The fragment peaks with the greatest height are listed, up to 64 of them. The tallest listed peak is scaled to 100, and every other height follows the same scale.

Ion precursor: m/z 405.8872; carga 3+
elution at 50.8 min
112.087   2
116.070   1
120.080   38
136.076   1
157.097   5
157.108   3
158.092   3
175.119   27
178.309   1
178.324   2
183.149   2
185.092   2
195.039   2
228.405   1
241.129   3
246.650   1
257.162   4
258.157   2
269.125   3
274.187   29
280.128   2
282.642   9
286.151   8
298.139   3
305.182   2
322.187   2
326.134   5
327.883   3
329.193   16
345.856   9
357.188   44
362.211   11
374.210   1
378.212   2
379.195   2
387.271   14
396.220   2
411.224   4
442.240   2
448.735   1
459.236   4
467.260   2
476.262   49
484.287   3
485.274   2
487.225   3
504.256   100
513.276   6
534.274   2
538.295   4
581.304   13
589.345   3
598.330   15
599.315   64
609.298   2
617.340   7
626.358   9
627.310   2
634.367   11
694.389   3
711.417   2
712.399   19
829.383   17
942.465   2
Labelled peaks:
y1 +R 175.119
y2 +V 274.187
y3 +L 387.271
y5 +N[Ammonia-loss]D 599.315
y6 +I 712.399
b2 +RE 286.151
b3 +A 357.188
b4 +F 504.256
b5 +I 617.340
b7 +N[Ammonia-loss]D 829.383
b8 +L 942.465
y1-H2O 157.108
y1-NH3 158.092
y2-NH3 257.162
y4-H2O 484.287
y4-NH3 485.274
y5-H2O 581.304
y6-H2O 694.389
b2-NH3 269.125
b4-NH3 487.225
a2 258.157
a3 329.193
a4 476.262
a5 589.345
internal IN[Ammonia-loss]D 326.134
R-NH3 immonium 112.087
F immonium 120.080
First choice: REAFIN[Ammonia-loss]DLVR (70%)
Measured neutral mass: 1214.640 Da

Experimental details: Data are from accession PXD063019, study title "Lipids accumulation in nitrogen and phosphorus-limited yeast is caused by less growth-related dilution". Species listed for the study: Yarrowia lipolytica and Rhodotorula toruloides. Recorded for this sample: strain: IFO0880; material: cells; method: label-free data-dependent acquisition, Orbitrap Fusion Lumos. The protein sample was treated with trypsin for digestion. Fragmentation technique: HCD.